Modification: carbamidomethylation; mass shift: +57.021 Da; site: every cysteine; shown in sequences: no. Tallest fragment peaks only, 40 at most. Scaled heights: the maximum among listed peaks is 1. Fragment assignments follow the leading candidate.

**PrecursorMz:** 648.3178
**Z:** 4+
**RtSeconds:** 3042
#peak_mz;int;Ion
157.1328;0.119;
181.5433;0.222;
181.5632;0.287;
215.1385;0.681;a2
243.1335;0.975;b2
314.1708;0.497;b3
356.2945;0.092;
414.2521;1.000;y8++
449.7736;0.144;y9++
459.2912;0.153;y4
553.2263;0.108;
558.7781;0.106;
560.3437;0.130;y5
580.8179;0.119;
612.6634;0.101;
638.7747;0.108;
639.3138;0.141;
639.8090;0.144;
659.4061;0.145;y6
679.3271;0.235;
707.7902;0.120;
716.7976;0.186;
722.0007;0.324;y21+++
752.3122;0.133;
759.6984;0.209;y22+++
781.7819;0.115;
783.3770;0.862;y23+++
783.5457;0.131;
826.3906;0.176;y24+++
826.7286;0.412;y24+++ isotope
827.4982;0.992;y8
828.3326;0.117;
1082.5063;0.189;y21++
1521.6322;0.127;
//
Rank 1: LEAIEDDSGRETDSSSAPAVTPSKK 0.90
PTMs: none
Elemental formula: C106H176N30O45
Calculated mass: 2589.2406 Da
Bond coverage: 9 of 24
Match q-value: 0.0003
Source protein: Ubiquitin carboxyl-terminal hydrolase 14 (Usp14, Q9JMA1)
Species: Mus musculus
Observed mass: 2589.242 Da

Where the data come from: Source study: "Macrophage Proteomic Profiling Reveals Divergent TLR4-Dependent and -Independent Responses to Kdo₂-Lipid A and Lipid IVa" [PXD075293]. Derived from Mus musculus. Sample conditions: strain: immortalized bone-marrow-derived macrophages (iBMDM); material: cells; genotype: AOAH knockout; treatment: Pam3CSK4 priming then transfected Kdo2-lipid A (double stimulation); time: 6 h priming then 24 h transfection. Digestion protease: trypsin. Peptides were fragmented with HCD and the spectra were recorded on LTQ Orbitrap Elite.